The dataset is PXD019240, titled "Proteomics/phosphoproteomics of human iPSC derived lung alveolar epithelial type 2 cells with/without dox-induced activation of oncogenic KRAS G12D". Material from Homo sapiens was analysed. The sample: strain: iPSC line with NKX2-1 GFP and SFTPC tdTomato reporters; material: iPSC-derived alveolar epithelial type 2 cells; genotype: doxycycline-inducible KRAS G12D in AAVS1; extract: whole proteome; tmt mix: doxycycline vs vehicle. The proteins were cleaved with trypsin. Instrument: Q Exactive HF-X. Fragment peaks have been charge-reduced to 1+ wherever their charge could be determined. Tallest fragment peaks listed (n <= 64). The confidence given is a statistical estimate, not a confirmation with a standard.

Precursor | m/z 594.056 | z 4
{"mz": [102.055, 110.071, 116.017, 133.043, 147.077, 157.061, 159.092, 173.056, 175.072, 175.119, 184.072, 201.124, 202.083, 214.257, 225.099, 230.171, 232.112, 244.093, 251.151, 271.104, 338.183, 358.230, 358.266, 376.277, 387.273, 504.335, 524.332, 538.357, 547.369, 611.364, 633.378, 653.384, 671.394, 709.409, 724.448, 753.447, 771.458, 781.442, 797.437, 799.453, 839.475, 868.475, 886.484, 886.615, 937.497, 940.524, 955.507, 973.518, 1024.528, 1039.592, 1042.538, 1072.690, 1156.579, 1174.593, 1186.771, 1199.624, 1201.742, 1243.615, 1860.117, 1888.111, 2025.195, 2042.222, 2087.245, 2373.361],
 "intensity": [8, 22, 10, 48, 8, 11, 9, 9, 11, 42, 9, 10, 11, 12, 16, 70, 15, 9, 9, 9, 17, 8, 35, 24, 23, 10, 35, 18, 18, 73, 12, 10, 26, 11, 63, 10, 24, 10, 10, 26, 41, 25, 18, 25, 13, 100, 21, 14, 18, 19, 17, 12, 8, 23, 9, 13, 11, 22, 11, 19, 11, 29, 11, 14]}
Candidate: (+229.16)-KPTDGASSSNC(+57.02)VTDISHLVR
Estimated confidence: 0.98
Close rivals: none
Modifications: a TMT 6/10/11-plex tag on the N-terminus and carbamidomethylation on C11; Formula: C95[13C]4H166N29[15N]O35S; Monoisotopic mass: 2372.1957 Da; Explained intensity: 72%; Backbone bonds with an ion: 14 of 19; Residues whose order the peaks leave open: P2-D4, G5-A6, S9-N10, L18-V19
Marked peaks: immonium H at 110.071, immonium C(cam) at 133.043, int SS-CO at 147.077, int SS-H2O at 157.061, int DG at 173.056, int SS at 175.072, y1 at 175.119, int SN-H2O at 184.072, int VT at 201.124, int SN at 202.083, int SH at 225.099, tag ion at 230.171, int DGA at 244.093, int HL at 251.151, int ISH at 338.183, b1 at 358.266, y3 at 387.273, y4 at 524.332, b3-H2O at 538.357, y5 at 611.364, b4-H2O at 653.384, b4 at 671.394, y6 at 724.448, a6 at 771.458, b6-H2O at 781.442, b6 at 799.453, y7 at 839.475, b7-H2O at 868.475, b7 at 886.484, y8 at 940.524, b8-H2O at 955.507, b8 at 973.518, y9 at 1039.592, b9-H2O at 1042.538, b10-H2O at 1156.579, b10 at 1174.593, y10 at 1199.624